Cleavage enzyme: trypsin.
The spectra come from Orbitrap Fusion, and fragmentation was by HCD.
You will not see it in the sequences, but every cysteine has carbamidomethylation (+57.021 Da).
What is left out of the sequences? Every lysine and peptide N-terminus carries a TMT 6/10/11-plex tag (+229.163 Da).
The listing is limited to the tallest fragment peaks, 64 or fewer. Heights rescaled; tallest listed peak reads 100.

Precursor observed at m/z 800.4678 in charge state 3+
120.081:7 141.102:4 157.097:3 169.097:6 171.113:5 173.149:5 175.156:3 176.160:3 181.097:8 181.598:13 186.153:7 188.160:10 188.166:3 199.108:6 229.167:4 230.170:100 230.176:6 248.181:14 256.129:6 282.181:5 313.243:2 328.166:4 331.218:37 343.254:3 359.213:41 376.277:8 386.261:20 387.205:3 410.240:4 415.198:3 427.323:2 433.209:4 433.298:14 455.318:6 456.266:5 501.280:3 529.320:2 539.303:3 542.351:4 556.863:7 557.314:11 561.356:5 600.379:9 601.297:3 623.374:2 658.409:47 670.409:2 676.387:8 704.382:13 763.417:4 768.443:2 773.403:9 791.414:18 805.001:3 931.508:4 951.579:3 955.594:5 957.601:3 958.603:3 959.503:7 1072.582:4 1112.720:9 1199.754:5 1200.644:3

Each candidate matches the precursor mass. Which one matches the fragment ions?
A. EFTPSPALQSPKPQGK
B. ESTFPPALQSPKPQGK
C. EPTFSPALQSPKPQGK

C, namely EPTFSPALQSPKPQGK. Matched b and y fragment ions: 15 for A, 14 for B and 17 for C.

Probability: 99%
Identified fragments:
120.081,immonium F
141.102,internal PA-CO
169.097,internal PA
171.113,internal PT-CO
181.097,internal PT-H2O
199.108,internal PT
230.170,cleaved tag
256.129,internal SPA
282.181,internal PAL
331.218,a1
359.213,b1
376.277,y1
410.240,internal PALQ
427.323,internal PK-CO
433.209,internal PTFS
433.298,y2
455.318,internal PK
456.266,b2
529.320,a3
539.303,b3-H2O
542.351,internal SPK
556.863,y6++
557.314,b3
561.356,y3
600.379,y7++
601.297,internal PTFSPA
658.409,y4
670.409,internal QSPK
676.387,a4
704.382,b4
763.417,a5
773.403,b5-H2O
791.414,b5
805.001,y11++
931.508,a7
959.503,b7
1072.582,b8
1112.720,y6
1199.754,y7
1200.644,b9